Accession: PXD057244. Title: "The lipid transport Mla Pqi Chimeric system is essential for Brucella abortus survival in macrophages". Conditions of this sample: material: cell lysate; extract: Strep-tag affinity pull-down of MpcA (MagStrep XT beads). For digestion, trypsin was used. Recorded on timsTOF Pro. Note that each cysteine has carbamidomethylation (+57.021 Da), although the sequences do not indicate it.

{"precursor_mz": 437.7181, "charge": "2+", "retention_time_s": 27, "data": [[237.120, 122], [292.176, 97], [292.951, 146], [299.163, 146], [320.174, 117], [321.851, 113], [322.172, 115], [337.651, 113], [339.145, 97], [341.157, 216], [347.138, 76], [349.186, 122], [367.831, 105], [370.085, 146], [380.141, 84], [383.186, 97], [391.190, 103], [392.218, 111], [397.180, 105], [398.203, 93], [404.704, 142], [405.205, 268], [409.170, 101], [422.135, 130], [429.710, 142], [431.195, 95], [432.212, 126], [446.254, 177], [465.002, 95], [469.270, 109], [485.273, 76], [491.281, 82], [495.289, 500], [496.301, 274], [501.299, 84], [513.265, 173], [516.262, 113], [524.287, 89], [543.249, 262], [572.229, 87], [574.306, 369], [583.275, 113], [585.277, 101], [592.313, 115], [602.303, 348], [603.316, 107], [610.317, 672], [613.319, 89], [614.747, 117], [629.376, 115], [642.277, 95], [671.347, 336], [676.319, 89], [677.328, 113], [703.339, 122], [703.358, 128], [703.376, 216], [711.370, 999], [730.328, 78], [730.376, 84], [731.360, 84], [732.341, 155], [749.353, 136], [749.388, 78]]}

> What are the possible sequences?
YTDYGKK
Chance of being right: 0.90

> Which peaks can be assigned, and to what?
y6 711.370, y5 610.317, y4 495.289, a2 237.120, YGK internal 349.186, y5-18 592.313, b3 380.141